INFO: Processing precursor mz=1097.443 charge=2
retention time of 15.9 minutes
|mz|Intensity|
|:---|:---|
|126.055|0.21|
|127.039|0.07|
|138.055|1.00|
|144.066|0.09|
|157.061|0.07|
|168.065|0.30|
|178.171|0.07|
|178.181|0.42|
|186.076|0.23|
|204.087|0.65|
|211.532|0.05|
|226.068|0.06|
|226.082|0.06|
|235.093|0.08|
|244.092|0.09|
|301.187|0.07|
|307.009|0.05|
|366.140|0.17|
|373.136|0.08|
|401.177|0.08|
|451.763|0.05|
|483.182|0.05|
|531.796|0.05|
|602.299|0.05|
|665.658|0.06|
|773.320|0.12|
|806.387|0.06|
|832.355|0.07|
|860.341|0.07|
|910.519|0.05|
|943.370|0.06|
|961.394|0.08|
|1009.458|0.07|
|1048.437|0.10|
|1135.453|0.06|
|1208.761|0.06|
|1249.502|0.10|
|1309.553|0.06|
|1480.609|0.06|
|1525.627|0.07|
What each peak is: 235.093 [y2+], 401.177 [b3+], 773.320 [b8+], 860.341 [b9+], 961.394 [b10+], 1048.437 [b11+], 1135.453 [b12+], 1249.502 [b13+], 943.370 [b10-H2O+], 832.355 [a9+]
Rank 1: REDGGGSNSTSSNSTSSSSSSSE
P(correct): 0.90
Calculated mass: 2192.8537 Da
Cleavages seen: 8 of 22
Protein: Multiple epidermal growth factor-like domains protein 10 (Megf10, Q6DIB5)
Organism: Mus musculus
Stretches of unproven order: R1-D3, G4-N8, S14-S21, S22-E23

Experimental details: The sample: organism: Mus musculus; material: brain; treatment: untreated; extract: MAX glycopeptide enrichment. Protein cleavage by trypsin. Instrument and fragmentation method: Orbitrap Fusion Lumos, HCD.